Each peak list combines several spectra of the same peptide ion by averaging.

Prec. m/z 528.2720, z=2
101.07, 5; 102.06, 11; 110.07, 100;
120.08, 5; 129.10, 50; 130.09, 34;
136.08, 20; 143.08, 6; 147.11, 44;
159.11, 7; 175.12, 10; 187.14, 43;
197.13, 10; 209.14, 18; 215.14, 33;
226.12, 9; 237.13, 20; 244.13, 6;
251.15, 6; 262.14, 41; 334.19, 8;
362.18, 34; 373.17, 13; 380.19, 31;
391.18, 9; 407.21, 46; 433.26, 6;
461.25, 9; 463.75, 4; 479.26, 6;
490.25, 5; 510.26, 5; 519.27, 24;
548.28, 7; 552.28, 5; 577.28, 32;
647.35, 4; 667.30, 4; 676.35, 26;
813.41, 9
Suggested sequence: ELHVSVEDK, 0.99
Mods: none | Formula: C45H74N12O17 | Calculated monoisotopic mass: 1054.5295 Da | Order not shown by the fragments: none
Marked peaks:
* 102.06 = a1
* 110.07 = imm H
* 129.10 = y1-H2O
* 130.09 = y1-NH3
* 147.11 = y1
* 209.14 = int(HV-CO)
* 215.14 = a2
* 237.13 = int(HV)
* 244.13 = y2-H2O
* 251.15 = int(LH)
* 262.14 = y2
* 362.18 = b3-H2O
* 373.17 = y3-H2O
* 380.19 = b3
* 391.18 = y3
* 407.21 = y7²⁺
* 461.25 = b4-H2O
* 463.75 = y8²⁺
* 479.26 = b4
* 490.25 = y4
* 519.27 = parent-H2O²⁺
* 548.28 = b5-H2O
* 577.28 = y5
* 647.35 = b6-H2O
* 676.35 = y6
* 813.41 = y7

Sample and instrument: Sample origin: Escherichia coli. Fragmentation = HCD.